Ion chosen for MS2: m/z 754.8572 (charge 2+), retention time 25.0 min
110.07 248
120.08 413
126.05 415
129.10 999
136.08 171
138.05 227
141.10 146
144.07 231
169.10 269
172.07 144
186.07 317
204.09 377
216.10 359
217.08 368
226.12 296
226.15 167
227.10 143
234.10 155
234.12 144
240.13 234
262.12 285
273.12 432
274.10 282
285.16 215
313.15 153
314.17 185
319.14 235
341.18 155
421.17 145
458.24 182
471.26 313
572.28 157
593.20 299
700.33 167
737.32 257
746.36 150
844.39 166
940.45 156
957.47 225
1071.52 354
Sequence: SNKGANQSGINFGNT, 90%
PTMs: none; Calculated monoisotopic mass: 1507.7015 Da; From protein: Transgelin (LOC103505812, A0A3Q0IKN8); Location: 294-308; Observed mass: 1507.700 Da
Fragment matches:
110.07 248 none
120.08 413 imm. F
126.05 415 none
129.10 999 none
136.08 171 none
138.05 227 none
141.10 146 none
144.07 231 none
169.10 269 none
172.07 144 none
186.07 317 none
204.09 377 none
216.10 359 y2-H2O
217.08 368 y2-NH3
226.12 296 none
226.15 167 none
227.10 143 none
234.10 155 none
234.12 144 none
240.13 234 none
262.12 285 none
273.12 432 y3-H2O
274.10 282 y3-NH3
285.16 215 int. GIN
313.15 153 b3-NH3
314.17 185 none
319.14 235 int. NFG
341.18 155 none
421.17 145 y4-NH3
458.24 182 b5
471.26 313 none
572.28 157 b6
593.20 299 none
700.33 167 b7
737.32 257 none
746.36 150 none
844.39 166 b9
940.45 156 b10-NH3
957.47 225 b10
1071.52 354 b11

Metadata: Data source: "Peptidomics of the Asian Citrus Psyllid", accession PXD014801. This one is from Diaphorina citri. These are peptides measured without any protease digest. The mass spectrometer was Orbitrap Fusion Lumos.